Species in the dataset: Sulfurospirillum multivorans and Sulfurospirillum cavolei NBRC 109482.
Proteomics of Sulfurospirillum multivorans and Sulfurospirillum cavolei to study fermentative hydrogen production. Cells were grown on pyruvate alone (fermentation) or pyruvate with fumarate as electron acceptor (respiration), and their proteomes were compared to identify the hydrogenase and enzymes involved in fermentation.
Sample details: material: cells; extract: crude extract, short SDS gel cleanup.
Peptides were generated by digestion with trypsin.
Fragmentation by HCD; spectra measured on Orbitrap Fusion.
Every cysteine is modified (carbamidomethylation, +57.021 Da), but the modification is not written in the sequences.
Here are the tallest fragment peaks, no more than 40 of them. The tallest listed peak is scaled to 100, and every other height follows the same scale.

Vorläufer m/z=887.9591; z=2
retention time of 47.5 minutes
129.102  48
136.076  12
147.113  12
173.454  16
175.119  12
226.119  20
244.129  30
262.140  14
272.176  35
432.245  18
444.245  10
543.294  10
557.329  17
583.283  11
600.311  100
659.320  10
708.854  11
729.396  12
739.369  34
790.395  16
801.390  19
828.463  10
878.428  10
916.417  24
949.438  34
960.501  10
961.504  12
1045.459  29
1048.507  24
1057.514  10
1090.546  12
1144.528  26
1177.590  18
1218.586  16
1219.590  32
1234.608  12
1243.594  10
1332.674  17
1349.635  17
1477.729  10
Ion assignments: y1 +K = 147.11, y2 +D = 262.14, y4 +GI = 432.25, y8 = 790.40, y10 +AV = 960.50, y12 +EE = 1218.59, b4 = 444.25, b5 +I = 557.33, y1-18 = 129.10, y2-18 = 244.13, y10 isotope = 961.50
Best match: VTDKIEEAVSGVDGIDK
How sure: strong
Modifications: none
Mass error: +2.3 ppm
Share of listed intensity explained: 25%
Backbone bonds with an ion: 7 of 16
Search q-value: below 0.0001
Neutral mass: 1773.904 Da